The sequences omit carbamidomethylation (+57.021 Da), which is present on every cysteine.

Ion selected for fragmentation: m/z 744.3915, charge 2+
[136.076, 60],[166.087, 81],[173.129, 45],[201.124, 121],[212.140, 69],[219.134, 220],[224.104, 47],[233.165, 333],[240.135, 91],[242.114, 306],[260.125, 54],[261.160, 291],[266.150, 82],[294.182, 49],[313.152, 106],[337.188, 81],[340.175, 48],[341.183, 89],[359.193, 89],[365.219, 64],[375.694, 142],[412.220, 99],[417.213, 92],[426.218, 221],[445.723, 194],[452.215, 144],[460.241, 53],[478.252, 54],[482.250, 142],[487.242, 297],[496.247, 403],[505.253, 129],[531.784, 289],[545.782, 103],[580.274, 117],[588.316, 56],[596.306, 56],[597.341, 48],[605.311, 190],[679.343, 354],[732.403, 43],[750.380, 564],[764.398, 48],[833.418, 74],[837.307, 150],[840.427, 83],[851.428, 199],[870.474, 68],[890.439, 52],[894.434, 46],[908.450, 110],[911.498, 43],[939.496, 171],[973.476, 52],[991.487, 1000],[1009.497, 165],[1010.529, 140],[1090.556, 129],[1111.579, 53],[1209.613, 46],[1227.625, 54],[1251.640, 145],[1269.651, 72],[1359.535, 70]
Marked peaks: y2-H2O (201.124), y2 (219.134), a2 (233.165), internal-PAA (240.135), internal-TGT-H2O (242.114), internal-TGT (260.125), b2 (261.160), internal-PPA (266.150), internal-PPAA (337.188), y4-H2O (359.193), internal-PPAAD (452.215), y5-H2O (460.241), y5 (478.252), internal-PPAADQ (580.274), b6 (597.341), b8 (840.427), a9 (911.498), b9 (939.496), b10 (1010.529), b11 (1111.579), y13-H2O (1209.613), y13 (1227.625), b13-H2O (1251.640), b13 (1269.651)
Possible peptides:
#1 IFPPAADQVATGTVT, high
PTMs: none
Chemical formula: C67H106N16O22
Calculated monoisotopic mass: 1486.7668 Da
Error: +1.1 ppm
Intensity explained: 32%
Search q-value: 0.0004
Order not shown by the fragments: I1-F2, P3-A6, D7-Q8, G12-T13, V14-T15

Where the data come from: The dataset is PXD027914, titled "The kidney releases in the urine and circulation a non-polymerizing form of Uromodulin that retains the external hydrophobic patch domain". Sample from Homo sapiens. Recorded for this sample: method: Orbitrap Fusion Lumos, chymotrypsin digest, EThcD. Protein cleavage by chymotrypsin. The experiment used HCD for fragmentation.